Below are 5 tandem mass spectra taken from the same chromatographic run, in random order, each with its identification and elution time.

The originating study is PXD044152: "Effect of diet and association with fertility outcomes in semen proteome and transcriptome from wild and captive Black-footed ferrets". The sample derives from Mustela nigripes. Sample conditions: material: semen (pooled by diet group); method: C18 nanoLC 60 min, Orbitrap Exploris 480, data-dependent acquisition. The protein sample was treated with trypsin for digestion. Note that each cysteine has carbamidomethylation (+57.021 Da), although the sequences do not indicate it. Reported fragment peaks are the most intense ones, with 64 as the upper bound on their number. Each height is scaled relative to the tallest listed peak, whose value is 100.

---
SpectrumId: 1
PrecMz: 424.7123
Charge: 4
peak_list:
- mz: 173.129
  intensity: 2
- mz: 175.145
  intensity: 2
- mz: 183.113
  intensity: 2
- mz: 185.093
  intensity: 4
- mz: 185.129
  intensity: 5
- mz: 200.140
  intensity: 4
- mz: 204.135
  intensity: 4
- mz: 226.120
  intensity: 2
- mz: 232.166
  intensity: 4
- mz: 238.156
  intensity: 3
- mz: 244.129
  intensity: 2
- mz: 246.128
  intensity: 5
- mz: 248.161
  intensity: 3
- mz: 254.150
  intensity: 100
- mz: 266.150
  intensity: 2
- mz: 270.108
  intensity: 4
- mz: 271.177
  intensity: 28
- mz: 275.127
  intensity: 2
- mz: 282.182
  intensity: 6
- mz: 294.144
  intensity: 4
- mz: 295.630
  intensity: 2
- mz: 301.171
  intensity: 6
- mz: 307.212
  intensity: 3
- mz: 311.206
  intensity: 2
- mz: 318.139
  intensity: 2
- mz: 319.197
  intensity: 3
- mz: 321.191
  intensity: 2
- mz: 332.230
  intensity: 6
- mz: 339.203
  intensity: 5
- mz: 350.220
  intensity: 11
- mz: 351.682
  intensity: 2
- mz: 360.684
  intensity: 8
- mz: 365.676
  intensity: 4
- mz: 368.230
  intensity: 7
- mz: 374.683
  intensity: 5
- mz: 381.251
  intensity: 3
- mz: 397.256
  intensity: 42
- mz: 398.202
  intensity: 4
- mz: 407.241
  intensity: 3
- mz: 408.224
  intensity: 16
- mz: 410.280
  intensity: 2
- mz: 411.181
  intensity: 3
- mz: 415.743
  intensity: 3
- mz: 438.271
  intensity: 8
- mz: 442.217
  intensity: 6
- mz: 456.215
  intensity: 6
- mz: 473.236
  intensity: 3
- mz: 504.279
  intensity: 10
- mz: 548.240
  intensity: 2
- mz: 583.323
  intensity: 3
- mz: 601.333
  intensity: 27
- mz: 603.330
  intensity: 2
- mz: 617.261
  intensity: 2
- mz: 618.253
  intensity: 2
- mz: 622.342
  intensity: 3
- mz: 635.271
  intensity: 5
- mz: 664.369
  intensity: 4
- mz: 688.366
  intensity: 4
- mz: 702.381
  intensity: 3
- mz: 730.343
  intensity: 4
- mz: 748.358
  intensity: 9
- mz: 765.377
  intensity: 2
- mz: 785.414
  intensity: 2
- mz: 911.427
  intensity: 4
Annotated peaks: 204.135 (y2) | 332.230 (y3) | 504.279 (y5) | 601.333 (y6) | 301.171 (y6 2+) | 688.366 (y7) | 785.414 (y8) | 411.181 (b3) | 548.240 (b4) | 635.271 (b5) | 318.139 (b5 2+) | 748.358 (b6) | 374.683 (b6 2+) | 911.427 (b7) | 456.215 (b7 2+) | 244.129 (y5-NH3 2+) | 583.323 (y6-H2O) | 617.261 (b5-H2O) | 730.343 (b6-H2O) | 365.676 (b6-H2O 2+) | 246.128 (a2) | 270.108 (internal PGD) | 398.202 (internal PGDK)
Candidate: CLHHSLYPSPGDKGK
Reliability: high, 99%
Recorded at 9.2 min

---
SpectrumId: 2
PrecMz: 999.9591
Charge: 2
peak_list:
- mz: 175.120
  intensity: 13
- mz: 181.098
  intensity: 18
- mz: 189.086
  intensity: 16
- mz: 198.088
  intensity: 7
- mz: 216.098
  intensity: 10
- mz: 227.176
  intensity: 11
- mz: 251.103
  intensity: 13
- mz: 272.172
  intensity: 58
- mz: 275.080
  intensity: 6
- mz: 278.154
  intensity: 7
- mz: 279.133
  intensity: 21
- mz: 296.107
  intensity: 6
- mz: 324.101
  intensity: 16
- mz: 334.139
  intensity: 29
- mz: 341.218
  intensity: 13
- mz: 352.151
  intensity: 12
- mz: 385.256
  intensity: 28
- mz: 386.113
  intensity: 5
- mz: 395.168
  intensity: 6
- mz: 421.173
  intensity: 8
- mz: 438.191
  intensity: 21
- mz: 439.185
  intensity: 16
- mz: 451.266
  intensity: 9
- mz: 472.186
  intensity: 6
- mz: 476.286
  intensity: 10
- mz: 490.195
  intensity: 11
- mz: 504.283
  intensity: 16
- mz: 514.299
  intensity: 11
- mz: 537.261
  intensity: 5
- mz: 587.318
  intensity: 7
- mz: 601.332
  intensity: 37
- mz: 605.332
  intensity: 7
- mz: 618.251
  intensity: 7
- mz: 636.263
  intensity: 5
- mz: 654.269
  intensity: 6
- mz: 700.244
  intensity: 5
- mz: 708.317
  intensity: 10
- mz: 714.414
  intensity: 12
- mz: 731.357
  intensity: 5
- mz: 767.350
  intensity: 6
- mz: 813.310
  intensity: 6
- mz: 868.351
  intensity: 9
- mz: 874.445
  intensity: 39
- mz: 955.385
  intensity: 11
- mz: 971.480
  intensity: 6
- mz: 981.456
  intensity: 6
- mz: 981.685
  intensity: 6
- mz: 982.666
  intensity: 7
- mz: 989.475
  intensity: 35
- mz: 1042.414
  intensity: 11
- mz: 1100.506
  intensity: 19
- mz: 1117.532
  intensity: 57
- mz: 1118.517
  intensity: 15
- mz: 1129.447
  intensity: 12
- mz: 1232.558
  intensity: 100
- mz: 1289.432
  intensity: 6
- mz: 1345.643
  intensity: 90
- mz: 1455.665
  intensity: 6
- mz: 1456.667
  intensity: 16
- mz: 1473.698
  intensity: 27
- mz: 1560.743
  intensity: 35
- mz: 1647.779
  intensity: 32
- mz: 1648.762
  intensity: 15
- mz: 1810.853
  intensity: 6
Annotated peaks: 175.120 (y1) | 272.172 (y2) | 385.256 (y3) | 514.299 (y4) | 601.332 (y5) | 714.414 (y6) | 874.445 (y7) | 989.475 (y8) | 1117.532 (y9) | 1232.558 (y10) | 1345.643 (y11) | 1473.698 (y12) | 1560.743 (y13) | 1647.779 (y14) | 189.086 (b2) | 352.151 (b3) | 439.185 (b4) | 654.269 (b6) | 767.350 (b7) | 1100.506 (y9-NH3) | 1456.667 (y12-NH3) | 334.139 (b3-H2O) | 421.173 (b4-H2O) | 636.263 (b6-H2O) | 198.088 (internal SQ-H2O) | 216.098 (internal SQ) | 251.103 (internal YS) | 490.195 (internal CLSE)
Candidate: STYSSQLDQDCLSELPR
Reliability: high, 99%
Recorded at 30.6 min

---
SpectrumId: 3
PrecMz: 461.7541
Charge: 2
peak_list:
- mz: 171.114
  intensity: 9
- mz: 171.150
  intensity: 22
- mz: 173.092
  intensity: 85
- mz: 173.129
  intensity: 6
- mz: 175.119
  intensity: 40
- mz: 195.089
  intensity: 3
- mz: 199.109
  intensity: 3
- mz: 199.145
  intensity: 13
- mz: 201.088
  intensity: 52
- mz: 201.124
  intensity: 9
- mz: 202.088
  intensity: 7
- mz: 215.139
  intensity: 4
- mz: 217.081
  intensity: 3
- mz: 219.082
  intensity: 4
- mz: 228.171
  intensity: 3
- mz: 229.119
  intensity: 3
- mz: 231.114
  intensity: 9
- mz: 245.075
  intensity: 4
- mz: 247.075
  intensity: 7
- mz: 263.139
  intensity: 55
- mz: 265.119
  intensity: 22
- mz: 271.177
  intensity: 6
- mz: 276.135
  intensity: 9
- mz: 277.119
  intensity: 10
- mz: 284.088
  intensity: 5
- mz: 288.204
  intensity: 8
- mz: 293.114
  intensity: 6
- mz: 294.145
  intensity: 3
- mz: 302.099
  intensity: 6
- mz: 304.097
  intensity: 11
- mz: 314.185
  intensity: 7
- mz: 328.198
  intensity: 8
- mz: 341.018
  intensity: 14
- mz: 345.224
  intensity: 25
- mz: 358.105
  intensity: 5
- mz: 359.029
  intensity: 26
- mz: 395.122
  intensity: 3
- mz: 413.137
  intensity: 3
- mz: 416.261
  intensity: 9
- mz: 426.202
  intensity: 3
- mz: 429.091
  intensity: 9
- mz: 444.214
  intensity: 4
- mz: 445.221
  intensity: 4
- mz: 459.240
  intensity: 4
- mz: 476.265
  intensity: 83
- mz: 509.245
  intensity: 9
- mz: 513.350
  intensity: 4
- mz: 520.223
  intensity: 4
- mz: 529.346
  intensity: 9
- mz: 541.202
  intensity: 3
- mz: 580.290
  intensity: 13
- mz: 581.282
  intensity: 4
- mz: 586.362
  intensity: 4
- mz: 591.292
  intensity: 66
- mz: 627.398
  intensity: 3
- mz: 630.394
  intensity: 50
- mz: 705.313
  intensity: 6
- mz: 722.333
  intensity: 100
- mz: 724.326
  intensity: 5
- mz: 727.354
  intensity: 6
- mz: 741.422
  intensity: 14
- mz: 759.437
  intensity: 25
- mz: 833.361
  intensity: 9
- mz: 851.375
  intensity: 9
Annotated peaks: 175.119 (y1) | 288.204 (y2) | 416.261 (y3) | 529.346 (y4) | 630.394 (y5) | 759.437 (y6) | 293.114 (b2) | 271.177 (y2-NH3) | 741.422 (y6-H2O) | 265.119 (a2)
Candidate: YETLQIR
Reliability: high, 99%
Looks chimeric with: AEMDMGLR, charge 2, m/z 461.71; its peaks: 201.088 (b2) | 345.224 (y3) | 476.265 (y4) | 591.292 (y5) | 722.333 (y6) | 851.375 (y7)
Recorded at 16.7 min

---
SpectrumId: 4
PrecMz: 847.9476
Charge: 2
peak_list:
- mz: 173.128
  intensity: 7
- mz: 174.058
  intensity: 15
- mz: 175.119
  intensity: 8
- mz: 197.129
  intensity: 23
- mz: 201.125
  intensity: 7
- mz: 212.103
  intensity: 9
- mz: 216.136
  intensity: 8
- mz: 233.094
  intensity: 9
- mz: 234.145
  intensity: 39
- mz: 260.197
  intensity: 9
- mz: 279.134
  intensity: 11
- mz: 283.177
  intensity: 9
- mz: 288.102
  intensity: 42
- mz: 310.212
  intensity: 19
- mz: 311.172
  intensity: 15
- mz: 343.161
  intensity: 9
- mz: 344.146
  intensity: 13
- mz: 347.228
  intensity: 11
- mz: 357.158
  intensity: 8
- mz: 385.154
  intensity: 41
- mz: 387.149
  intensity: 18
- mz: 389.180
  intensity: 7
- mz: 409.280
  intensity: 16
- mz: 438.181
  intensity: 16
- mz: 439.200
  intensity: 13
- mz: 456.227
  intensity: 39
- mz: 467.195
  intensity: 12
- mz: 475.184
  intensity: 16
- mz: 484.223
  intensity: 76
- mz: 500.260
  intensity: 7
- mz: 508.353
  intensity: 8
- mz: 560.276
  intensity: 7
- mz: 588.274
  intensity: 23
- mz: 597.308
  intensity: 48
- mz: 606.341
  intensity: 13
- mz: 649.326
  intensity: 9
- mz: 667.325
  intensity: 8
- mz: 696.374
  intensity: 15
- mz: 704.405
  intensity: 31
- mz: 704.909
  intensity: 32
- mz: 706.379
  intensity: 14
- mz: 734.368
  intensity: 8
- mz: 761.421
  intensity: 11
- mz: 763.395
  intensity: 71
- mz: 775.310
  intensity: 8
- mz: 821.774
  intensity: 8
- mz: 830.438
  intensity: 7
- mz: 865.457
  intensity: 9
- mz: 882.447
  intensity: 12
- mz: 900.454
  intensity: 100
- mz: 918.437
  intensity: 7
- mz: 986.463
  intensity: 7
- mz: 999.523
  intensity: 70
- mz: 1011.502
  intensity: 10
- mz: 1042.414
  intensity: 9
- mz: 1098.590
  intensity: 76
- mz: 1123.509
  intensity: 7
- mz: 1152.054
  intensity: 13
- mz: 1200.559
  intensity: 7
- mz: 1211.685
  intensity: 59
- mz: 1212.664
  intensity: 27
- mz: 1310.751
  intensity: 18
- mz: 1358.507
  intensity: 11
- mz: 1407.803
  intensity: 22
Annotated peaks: 234.145 (y2) | 347.228 (y3) | 706.379 (y8) | 763.395 (y9) | 900.454 (y10) | 999.523 (y11) | 500.260 (y11 2+) | 1098.590 (y12) | 1211.685 (y13) | 606.341 (y13 2+) | 1310.751 (y14) | 1407.803 (y15) | 704.405 (y15 2+) | 761.421 (y16 2+) | 174.058 (b1) | 288.102 (b2) | 385.154 (b3) | 484.223 (b4) | 597.308 (b5) | 696.374 (b6) | 216.136 (y2-H2O) | 882.447 (y10-H2O) | 467.195 (b4-NH3) | 357.158 (a3) | 456.227 (a4) | 173.128 (internal SI-CO) | 197.129 (internal PV) | 201.125 (internal SI) | 212.103 (internal NP) | 310.212 (internal PVI) | 311.172 (internal NPV) | 409.280 (internal PVIV) | 508.353 (internal PVIVV) | 704.909 (y15 2+ iso1)
Candidate: [Acetyl]-MNPVIVVHGGGASSISK
Reliability: high, 99%
Recorded at 31.1 min

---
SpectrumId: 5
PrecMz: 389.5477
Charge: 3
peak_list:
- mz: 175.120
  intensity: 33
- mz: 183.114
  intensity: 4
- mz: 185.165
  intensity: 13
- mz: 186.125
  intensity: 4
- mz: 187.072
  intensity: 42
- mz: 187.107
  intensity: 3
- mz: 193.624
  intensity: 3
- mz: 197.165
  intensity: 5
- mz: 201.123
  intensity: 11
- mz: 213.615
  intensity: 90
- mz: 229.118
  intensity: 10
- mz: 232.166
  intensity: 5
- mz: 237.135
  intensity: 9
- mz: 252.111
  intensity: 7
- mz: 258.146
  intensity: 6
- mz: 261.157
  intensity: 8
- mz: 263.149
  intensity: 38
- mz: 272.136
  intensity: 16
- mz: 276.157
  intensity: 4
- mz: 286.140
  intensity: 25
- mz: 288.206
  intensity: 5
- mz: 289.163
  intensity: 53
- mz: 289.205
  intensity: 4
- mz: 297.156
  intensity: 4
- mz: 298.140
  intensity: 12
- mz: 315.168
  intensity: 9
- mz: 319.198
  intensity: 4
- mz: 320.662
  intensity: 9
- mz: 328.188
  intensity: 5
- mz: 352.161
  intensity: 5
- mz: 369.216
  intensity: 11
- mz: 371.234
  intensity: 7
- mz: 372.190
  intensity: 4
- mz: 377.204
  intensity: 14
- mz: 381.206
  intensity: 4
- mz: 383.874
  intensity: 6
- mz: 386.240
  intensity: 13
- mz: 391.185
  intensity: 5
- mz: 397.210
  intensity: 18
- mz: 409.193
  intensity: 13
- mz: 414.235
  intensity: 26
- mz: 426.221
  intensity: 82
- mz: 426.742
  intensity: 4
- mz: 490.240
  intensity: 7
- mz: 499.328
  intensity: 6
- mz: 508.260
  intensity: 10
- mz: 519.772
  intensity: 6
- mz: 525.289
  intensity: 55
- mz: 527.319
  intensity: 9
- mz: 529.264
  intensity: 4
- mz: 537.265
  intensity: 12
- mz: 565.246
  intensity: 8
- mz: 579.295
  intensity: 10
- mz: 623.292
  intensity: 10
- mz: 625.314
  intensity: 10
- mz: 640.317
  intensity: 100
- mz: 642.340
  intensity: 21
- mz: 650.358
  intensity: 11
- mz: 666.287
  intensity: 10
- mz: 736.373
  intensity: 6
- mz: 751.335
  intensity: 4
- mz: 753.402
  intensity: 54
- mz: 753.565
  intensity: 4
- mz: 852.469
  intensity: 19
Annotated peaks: 175.120 (y1) | 289.163 (y2) | 426.221 (y3) | 213.615 (y3 2+) | 525.289 (y4) | 263.149 (y4 2+) | 640.317 (y5) | 320.662 (y5 2+) | 753.402 (y6) | 377.204 (y6 2+) | 852.469 (y7) | 426.742 (y7 2+) | 519.772 (y9 2+) | 186.125 (b2) | 315.168 (b3) | 414.235 (b4) | 527.319 (b5) | 272.136 (y2-NH3) | 409.193 (y3-NH3) | 508.260 (y4-NH3) | 623.292 (y5-NH3) | 736.373 (y6-NH3) | 297.156 (b3-H2O) | 298.140 (b3-NH3) | 397.210 (b4-NH3) | 386.240 (a4) | 499.328 (a5) | 383.874 (precursor-NH3 3+) | 187.072 (internal GE) | 201.123 (internal EV-CO) | 229.118 (internal EV) | 237.135 (internal VH) | 252.111 (internal HN) | 286.140 (internal GEV) | 328.188 (internal VID) | 352.161 (internal DVH)
Candidate: KGEVIDVHNR
Reliability: high, 99%
Recorded at 8.9 min